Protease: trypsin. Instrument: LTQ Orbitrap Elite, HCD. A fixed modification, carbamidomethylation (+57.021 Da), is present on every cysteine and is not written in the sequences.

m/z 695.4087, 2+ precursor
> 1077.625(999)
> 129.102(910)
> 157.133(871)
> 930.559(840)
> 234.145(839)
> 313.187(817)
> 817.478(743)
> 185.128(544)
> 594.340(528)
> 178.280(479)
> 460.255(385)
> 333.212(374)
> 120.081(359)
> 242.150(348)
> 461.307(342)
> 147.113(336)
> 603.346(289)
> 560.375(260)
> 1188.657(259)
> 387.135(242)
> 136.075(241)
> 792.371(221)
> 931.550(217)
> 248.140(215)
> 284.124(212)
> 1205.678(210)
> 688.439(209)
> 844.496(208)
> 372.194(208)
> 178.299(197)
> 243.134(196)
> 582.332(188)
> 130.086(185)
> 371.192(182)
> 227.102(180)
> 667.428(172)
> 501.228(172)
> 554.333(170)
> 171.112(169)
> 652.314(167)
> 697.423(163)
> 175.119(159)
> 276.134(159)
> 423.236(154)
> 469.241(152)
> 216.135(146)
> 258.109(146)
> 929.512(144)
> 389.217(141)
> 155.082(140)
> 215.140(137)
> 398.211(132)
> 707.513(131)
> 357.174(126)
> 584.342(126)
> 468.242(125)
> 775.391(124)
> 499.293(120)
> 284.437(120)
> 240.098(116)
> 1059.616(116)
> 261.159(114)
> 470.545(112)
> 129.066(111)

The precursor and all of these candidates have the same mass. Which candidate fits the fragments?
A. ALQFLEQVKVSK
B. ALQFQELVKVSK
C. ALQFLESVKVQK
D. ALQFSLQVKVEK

ALQFLEQVKVSK, listed as A.

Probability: 0.99
Fragment annotation:
1077.625,y9
129.102,y1-H2O
157.133,a2
930.559,y8
234.145,y2
313.187,b3
817.478,y7
185.128,b2
594.340,y10-H2O^2
460.255,b4
333.212,y3
120.081,immonium F
242.150,internal LQ
461.307,y4
147.113,y1
603.346,y10^2
560.375,y5
1188.657,y10-NH3
248.140,internal QF-CO
1205.678,y10
688.439,y6
243.134,internal LE
130.086,y1-NH3
371.192,internal LEQ
276.134,internal QF
216.135,y2-H2O
258.109,internal EQ
929.512,b8
389.217,internal LQF
215.140,internal LE-CO
357.174,internal EQV
240.098,internal EQ-H2O
1059.616,y9-H2O
261.159,internal FL